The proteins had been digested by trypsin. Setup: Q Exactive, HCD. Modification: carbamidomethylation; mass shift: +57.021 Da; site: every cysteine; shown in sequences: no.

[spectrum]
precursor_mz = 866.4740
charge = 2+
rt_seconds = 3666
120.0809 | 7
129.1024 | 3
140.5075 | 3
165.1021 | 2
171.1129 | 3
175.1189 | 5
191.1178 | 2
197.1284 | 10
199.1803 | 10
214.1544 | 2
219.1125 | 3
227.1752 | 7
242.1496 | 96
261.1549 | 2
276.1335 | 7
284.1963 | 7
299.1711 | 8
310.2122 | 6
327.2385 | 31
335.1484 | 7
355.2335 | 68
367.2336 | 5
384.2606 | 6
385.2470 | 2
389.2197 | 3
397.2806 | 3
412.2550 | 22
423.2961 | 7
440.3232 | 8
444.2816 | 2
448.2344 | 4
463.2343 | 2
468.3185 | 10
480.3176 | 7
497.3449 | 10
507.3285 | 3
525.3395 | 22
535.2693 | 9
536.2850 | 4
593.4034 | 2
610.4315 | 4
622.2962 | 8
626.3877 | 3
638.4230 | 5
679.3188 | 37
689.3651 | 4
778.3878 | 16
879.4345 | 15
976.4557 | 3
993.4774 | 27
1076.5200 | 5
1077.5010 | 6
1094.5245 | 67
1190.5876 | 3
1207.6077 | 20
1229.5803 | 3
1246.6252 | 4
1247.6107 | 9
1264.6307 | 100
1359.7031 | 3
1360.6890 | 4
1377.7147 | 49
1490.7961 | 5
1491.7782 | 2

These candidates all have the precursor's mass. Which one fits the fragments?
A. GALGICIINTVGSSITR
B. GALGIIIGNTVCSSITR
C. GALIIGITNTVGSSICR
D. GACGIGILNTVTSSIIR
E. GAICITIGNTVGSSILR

Option C: GALIIGITNTVGSSICR.

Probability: 99%
Peak labels:
mz,ion
171.1129,internal IG
175.1189,y1
199.1803,internal LI-CO
214.1544,a3
227.1752,internal LI
242.1496,b3
284.1963,internal IIG
327.2385,a4
335.1484,y2
355.2335,b4
385.2470,internal IGIT
397.2806,internal LIIG
440.3232,a5
448.2344,y3
468.3185,b5
497.3449,a6
507.3285,b6-H2O
525.3395,b6
535.2693,y4
610.4315,a7
622.2962,y5
638.4230,b7
679.3188,y6
689.3651,y13++
778.3878,y7
879.4345,y8
976.4557,y9-NH3
993.4774,y9
1076.5200,y10-H2O
1077.5010,y10-NH3
1094.5245,y10
1190.5876,y11-NH3
1207.6077,y11
1246.6252,y12-H2O
1247.6107,y12-NH3
1264.6307,y12
1359.7031,y13-H2O
1360.6890,y13-NH3
1377.7147,y13
1490.7961,y14